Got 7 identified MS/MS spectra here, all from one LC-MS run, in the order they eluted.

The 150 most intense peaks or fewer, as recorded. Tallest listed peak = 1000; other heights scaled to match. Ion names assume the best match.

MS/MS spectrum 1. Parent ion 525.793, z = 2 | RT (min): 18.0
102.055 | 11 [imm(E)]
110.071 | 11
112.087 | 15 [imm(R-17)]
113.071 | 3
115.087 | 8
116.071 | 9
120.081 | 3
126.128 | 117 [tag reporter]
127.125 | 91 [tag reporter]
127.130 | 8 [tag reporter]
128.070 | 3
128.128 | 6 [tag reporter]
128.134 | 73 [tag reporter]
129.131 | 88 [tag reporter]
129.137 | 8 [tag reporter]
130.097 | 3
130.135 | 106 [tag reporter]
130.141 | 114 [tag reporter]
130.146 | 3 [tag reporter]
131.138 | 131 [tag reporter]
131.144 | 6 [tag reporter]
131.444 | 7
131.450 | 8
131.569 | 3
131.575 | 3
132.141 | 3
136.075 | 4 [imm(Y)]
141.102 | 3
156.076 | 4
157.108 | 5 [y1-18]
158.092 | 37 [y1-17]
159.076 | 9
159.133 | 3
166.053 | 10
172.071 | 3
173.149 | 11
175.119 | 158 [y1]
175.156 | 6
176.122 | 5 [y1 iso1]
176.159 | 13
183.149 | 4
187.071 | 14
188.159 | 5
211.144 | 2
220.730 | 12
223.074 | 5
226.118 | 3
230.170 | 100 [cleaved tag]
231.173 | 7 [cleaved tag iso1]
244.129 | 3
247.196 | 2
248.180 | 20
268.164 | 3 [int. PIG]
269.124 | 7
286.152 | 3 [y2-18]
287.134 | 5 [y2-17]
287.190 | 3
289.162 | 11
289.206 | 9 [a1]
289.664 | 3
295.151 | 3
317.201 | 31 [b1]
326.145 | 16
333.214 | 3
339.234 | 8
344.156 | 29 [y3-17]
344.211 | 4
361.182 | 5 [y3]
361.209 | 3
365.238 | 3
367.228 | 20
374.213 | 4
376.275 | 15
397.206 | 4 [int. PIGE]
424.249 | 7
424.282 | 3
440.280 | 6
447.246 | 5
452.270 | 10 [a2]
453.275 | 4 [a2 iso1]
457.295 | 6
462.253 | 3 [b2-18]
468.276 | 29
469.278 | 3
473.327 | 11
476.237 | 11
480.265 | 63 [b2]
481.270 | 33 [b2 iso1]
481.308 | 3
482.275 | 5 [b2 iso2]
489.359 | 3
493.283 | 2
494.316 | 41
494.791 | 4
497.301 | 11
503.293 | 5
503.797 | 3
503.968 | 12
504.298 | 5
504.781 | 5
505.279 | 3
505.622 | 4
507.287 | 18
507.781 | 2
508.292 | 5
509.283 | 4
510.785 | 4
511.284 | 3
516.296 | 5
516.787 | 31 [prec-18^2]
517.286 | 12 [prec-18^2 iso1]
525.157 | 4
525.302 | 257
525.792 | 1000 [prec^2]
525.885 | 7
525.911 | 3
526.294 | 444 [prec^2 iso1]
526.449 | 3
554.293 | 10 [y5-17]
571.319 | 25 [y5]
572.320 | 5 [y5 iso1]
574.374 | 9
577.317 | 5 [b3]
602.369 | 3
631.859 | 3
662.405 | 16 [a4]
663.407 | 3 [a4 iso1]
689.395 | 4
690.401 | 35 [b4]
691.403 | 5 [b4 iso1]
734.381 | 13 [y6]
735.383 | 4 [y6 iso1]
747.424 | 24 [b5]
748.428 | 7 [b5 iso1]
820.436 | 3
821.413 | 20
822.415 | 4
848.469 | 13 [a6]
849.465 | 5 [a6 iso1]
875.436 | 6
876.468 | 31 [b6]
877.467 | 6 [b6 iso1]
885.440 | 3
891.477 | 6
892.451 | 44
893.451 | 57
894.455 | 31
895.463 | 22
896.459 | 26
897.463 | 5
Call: (tmt)-SYPIGER - 98%
Chemical formula: C44[13C]4H76N11[15N]O14
Matched intensity: 74%
Residues whose order the peaks leave open: none

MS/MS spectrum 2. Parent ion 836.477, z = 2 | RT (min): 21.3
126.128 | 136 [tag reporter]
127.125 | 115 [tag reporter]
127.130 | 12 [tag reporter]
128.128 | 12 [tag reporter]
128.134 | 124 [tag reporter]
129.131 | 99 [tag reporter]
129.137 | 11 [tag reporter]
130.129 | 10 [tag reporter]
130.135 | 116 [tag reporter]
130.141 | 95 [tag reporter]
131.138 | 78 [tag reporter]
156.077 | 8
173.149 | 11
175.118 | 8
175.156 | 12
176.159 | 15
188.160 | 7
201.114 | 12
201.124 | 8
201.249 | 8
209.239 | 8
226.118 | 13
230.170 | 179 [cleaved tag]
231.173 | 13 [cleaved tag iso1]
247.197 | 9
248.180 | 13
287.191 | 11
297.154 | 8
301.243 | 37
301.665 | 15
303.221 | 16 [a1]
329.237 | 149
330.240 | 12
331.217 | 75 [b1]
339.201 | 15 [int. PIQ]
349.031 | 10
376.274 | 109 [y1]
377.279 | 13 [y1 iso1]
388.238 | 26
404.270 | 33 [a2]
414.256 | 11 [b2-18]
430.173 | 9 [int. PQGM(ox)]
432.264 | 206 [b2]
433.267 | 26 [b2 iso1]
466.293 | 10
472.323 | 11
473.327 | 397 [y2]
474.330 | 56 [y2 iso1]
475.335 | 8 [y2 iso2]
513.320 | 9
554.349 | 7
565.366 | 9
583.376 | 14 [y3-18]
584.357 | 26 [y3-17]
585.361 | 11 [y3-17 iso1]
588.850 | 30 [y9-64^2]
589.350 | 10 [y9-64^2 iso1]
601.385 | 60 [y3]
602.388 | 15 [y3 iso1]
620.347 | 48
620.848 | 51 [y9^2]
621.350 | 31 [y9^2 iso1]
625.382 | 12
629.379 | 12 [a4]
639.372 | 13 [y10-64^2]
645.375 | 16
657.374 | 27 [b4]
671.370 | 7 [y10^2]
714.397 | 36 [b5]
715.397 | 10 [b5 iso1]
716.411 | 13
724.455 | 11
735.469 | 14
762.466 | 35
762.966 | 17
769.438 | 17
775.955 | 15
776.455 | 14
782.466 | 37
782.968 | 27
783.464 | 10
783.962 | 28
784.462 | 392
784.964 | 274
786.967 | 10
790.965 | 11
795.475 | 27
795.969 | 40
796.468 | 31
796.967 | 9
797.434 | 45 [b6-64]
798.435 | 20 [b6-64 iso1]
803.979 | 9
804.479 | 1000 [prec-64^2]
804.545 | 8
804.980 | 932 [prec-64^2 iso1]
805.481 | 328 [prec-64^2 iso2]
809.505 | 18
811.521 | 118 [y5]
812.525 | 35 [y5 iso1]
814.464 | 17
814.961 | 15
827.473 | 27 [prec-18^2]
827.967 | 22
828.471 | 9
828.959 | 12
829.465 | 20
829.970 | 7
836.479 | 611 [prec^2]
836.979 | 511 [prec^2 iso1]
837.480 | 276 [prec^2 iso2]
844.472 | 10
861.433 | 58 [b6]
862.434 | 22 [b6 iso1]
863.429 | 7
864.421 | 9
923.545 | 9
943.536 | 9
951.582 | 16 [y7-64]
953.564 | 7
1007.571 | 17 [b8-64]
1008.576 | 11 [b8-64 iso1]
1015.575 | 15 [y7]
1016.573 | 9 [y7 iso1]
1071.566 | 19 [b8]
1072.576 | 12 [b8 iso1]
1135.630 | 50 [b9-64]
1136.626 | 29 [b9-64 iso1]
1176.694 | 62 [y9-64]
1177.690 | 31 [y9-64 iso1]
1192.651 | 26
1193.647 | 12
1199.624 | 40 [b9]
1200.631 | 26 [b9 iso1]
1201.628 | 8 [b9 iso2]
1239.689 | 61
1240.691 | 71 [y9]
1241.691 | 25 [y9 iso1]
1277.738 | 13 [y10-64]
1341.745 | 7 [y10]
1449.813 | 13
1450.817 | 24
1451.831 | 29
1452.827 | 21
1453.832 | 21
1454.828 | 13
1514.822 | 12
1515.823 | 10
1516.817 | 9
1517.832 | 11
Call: (tmt)-TTPQGM(ox)PIQPK(tmt) - 99%
Chemical formula: C68[13C]8H128N16[15N]2O21S
Matched intensity: 77%
Residues whose order the peaks leave open: P3-Q4, P7-I8

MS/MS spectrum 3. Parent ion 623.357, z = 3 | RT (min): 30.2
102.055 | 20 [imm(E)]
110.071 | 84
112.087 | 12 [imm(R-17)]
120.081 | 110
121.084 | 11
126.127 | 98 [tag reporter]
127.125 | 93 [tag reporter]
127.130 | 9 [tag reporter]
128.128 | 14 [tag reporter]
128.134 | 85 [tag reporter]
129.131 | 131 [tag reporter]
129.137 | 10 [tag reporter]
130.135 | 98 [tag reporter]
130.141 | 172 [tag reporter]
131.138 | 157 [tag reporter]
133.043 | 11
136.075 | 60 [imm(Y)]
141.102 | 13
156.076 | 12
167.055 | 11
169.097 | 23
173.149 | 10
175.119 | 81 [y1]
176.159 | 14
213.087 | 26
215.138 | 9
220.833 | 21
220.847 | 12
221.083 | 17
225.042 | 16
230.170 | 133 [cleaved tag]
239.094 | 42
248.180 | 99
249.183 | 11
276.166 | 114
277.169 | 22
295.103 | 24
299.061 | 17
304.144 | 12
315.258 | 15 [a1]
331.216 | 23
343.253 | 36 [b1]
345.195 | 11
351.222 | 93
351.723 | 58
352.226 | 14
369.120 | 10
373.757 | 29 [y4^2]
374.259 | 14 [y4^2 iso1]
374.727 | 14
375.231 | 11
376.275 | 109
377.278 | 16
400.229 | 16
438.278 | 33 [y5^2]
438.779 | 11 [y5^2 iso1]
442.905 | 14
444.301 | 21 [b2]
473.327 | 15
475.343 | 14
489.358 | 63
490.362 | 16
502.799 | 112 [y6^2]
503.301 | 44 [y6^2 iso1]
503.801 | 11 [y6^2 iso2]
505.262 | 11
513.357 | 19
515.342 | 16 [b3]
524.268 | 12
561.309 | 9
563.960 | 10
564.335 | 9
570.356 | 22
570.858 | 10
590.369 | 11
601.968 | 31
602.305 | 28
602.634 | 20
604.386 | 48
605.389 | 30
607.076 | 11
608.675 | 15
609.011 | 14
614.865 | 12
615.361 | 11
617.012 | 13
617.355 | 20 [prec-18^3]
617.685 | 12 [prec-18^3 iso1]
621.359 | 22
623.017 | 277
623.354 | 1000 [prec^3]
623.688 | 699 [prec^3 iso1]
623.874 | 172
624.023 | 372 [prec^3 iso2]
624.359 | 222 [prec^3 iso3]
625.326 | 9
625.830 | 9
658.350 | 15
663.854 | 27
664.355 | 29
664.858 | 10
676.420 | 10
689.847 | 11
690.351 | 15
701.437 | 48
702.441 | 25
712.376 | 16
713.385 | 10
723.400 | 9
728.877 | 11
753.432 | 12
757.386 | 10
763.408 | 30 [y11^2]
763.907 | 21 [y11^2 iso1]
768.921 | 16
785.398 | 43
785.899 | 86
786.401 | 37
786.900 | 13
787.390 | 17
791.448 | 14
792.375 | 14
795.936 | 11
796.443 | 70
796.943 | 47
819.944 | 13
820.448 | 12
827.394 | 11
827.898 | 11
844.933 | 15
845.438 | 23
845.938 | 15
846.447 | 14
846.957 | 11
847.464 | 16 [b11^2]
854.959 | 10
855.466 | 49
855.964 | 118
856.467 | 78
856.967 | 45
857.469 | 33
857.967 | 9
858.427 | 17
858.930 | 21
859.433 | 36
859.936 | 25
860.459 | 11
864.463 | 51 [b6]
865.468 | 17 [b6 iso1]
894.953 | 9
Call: (tmt)-LTAYADEETLK(tmt)R - 98%
Chemical formula: C77[13C]8H140N18[15N]2O26
Matched intensity: 55%
Residues whose order the peaks leave open: Y4-D6, T9-K11

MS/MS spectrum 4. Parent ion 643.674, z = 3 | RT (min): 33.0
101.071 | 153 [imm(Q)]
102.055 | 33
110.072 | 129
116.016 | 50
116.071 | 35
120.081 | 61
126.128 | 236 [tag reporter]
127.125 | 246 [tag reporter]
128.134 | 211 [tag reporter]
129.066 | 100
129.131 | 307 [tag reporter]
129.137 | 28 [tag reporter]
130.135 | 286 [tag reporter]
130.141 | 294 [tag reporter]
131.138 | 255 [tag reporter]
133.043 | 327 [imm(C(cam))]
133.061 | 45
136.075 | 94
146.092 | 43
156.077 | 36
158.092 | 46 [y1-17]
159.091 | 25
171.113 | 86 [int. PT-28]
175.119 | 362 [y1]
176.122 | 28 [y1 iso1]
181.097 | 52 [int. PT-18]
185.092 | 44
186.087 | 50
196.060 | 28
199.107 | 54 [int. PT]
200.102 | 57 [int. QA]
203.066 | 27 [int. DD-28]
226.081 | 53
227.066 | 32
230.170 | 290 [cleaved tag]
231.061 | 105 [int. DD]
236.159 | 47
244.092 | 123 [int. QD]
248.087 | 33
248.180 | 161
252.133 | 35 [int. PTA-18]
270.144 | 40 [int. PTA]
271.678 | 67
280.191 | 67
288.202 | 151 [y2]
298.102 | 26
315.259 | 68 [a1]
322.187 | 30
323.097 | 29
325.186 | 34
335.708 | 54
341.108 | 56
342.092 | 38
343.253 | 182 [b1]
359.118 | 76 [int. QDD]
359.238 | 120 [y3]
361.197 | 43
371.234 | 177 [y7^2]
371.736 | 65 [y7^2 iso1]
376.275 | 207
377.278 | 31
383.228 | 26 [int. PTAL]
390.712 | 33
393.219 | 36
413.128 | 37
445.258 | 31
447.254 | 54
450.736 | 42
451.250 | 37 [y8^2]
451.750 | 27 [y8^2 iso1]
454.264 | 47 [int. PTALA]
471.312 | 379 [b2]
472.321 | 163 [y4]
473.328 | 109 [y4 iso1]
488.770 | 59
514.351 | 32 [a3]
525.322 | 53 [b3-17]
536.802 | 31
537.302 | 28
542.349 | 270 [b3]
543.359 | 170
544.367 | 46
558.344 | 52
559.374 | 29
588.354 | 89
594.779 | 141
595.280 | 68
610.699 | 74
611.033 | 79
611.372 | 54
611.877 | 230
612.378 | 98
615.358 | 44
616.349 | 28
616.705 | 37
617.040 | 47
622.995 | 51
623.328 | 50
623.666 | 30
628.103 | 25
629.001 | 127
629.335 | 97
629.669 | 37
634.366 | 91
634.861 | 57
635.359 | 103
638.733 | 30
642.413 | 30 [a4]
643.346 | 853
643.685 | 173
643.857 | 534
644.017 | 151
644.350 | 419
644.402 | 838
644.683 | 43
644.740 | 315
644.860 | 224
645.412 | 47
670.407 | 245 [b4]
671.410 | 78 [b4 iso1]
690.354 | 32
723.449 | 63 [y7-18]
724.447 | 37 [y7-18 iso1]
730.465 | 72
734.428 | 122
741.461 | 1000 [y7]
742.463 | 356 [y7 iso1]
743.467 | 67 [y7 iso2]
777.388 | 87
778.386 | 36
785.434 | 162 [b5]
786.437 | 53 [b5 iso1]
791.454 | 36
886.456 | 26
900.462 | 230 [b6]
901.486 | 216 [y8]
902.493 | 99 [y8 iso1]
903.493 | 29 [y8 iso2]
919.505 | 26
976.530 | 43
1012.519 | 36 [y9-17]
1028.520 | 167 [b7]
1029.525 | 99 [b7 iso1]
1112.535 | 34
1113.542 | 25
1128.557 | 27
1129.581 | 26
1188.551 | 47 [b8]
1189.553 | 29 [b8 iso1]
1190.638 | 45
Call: (tmt)-LQAQDDQC(cam)PTALAIR - 99%
Chemical formula: C78[13C]4H138N23[15N]O27S
Matched intensity: 51%
Residues whose order the peaks leave open: P9-A11

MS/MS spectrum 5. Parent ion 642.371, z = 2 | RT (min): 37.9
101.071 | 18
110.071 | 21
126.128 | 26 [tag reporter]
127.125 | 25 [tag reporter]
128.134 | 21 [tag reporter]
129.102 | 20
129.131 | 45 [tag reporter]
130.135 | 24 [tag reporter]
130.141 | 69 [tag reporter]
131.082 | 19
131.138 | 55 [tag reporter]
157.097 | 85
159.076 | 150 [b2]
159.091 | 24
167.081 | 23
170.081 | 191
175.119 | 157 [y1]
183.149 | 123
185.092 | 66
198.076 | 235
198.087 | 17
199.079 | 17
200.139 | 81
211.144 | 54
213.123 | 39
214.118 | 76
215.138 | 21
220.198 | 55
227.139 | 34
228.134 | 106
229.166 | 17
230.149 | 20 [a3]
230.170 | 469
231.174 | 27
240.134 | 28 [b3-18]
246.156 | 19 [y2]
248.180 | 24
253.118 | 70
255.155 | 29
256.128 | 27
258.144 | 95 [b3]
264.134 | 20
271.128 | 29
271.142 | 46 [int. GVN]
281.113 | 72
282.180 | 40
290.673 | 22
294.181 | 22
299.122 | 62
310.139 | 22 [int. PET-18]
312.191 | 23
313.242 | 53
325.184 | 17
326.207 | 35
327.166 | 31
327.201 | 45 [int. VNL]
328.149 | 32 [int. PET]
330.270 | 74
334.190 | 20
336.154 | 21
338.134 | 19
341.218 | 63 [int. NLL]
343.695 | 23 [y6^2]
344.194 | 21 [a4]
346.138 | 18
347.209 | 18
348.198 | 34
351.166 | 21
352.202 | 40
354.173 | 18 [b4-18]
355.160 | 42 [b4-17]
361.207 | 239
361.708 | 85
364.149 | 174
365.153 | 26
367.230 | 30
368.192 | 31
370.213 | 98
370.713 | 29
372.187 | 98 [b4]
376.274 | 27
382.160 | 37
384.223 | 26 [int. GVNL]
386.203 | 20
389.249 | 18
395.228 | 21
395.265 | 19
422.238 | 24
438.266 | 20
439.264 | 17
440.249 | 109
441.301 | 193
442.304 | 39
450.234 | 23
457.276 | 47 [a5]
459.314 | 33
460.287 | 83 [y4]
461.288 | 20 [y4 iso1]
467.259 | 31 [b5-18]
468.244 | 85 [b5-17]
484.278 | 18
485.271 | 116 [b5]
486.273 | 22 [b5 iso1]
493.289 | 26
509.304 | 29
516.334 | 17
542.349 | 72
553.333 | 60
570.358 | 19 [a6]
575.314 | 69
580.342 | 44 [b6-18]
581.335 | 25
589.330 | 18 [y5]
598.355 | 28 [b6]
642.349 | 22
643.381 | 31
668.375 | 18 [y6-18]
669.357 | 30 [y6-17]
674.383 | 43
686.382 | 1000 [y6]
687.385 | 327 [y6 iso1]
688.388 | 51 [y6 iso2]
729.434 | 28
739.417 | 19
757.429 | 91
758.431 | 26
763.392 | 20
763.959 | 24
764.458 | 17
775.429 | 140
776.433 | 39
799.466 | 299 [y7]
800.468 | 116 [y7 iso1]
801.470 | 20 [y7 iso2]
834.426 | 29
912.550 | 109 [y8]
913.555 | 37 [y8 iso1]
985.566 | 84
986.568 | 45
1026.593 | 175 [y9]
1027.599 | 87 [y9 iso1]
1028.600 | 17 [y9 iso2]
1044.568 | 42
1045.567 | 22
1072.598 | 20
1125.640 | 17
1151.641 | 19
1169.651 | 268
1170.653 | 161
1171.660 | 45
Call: TGVNLLPETLAR - 99%
Chemical formula: C56H98N16O18
Matched intensity: 42%
Residues whose order the peaks leave open: T1-G2, T9-L10

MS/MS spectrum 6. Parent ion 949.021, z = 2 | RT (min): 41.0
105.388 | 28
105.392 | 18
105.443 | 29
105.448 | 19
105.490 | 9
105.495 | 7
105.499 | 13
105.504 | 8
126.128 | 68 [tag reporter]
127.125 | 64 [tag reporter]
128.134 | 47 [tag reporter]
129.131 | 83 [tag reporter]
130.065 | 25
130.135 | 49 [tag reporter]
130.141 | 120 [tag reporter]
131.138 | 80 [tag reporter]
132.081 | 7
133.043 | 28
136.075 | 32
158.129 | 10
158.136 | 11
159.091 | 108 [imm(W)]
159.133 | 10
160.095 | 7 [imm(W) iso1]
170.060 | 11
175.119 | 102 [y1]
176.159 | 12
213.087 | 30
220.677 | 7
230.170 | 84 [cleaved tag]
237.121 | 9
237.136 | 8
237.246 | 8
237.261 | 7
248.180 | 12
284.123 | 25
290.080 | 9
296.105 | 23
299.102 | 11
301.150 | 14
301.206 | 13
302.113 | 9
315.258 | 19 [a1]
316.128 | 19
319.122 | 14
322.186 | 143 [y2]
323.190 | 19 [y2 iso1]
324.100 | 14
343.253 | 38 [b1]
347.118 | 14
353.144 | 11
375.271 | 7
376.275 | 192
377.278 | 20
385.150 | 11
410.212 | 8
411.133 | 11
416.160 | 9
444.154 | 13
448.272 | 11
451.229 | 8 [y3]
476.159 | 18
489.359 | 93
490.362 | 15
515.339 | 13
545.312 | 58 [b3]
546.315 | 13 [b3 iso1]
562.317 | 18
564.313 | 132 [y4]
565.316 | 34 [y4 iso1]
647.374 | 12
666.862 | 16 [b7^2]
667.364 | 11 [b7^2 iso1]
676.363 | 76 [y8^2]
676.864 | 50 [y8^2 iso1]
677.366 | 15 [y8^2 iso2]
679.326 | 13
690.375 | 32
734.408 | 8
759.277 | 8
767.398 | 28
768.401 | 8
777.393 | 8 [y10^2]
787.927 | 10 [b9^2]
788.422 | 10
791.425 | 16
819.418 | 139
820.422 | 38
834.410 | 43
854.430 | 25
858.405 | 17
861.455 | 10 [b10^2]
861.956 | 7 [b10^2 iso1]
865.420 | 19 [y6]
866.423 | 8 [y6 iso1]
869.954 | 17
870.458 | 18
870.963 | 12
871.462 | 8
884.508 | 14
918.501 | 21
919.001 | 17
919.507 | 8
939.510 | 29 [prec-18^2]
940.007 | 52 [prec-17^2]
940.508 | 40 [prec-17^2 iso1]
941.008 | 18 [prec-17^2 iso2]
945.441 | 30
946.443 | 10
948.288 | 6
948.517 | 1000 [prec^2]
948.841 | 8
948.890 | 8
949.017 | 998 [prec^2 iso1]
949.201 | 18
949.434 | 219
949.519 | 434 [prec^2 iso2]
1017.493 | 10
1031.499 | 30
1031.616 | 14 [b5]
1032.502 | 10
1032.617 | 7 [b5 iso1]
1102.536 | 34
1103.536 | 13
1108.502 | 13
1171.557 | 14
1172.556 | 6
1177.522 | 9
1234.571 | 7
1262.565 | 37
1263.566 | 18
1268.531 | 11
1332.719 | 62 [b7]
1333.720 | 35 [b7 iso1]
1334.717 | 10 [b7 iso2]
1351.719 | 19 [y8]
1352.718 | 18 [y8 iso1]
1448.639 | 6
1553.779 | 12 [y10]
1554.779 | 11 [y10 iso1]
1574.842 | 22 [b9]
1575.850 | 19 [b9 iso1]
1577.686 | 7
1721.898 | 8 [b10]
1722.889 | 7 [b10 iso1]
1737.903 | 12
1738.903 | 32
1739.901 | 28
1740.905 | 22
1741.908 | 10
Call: (tmt)-ISDK(tmt)EWDIEFR via the M+1 peak - 99%
Chemical formula: C81[13C]8H136N18[15N]2O25
Matched intensity: 67%
Residues whose order the peaks leave open: S2-D3, K4-E5, W6-D7

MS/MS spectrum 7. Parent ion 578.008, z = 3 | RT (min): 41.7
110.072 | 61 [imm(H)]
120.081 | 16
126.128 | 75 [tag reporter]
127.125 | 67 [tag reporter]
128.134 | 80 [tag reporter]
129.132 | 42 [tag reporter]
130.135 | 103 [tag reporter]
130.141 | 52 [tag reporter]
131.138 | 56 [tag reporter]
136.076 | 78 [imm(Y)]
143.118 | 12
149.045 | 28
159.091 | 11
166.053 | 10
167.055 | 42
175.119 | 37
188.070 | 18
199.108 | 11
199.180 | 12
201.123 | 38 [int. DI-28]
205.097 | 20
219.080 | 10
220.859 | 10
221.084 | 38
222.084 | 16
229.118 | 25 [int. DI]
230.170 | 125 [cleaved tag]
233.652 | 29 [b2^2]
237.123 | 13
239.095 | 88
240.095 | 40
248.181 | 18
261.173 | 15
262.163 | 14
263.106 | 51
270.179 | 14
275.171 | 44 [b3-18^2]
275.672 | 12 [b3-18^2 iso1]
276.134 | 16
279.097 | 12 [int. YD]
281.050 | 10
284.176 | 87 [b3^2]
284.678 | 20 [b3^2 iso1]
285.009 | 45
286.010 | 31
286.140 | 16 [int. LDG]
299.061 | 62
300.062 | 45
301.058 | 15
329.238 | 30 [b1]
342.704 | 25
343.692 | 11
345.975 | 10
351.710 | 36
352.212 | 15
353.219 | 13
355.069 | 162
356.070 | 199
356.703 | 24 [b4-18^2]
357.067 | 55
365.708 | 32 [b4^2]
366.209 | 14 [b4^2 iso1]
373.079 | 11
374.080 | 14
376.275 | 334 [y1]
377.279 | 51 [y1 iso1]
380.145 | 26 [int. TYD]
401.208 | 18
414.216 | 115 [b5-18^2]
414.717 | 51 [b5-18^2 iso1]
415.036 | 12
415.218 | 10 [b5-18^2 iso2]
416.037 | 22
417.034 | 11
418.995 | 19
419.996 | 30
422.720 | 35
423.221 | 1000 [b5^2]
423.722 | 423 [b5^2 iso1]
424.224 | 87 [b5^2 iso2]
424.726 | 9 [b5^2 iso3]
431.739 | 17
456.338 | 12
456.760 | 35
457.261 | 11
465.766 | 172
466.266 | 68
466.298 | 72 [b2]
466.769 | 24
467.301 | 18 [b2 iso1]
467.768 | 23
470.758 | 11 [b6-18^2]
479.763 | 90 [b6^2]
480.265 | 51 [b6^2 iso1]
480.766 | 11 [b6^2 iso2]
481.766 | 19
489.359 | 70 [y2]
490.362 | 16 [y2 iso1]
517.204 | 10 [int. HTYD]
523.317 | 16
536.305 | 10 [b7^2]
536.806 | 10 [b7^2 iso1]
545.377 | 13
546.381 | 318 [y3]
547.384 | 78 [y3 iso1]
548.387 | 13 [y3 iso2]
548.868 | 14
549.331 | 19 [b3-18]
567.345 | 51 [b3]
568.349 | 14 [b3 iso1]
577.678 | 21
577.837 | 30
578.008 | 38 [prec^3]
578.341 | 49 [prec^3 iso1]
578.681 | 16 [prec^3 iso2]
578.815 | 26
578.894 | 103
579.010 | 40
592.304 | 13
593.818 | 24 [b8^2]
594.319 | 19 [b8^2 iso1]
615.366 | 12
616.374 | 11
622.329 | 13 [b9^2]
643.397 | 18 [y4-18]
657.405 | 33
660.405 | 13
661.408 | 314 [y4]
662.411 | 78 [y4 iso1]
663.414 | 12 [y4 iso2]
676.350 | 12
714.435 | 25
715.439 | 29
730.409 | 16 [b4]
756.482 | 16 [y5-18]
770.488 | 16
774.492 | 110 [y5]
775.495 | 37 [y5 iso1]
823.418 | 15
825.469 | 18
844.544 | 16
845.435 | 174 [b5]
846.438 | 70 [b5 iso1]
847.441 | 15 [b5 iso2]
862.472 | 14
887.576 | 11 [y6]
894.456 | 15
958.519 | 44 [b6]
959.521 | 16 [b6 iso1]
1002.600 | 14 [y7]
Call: (tmt)-VHTYDILDGIK(tmt) - 99%
Chemical formula: C74[13C]8H132N16[15N]2O22
Matched intensity: 69%
Residues whose order the peaks leave open: none

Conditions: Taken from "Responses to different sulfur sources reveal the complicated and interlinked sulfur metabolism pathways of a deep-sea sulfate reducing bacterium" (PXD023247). Sample organism: Oceanidesulfovibrio marinus. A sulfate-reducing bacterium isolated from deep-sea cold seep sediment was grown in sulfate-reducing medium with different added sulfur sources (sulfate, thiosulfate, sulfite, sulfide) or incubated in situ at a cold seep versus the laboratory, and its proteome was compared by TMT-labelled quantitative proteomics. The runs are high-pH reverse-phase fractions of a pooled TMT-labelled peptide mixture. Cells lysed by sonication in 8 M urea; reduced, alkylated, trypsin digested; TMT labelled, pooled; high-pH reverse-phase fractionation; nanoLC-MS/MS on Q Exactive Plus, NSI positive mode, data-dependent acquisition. Sample details: run type: fraction series; strain: CS1; material: cells. Digestion protease: trypsin. The instrument in this experiment was Q Exactive Plus; ions were fragmented by HCD.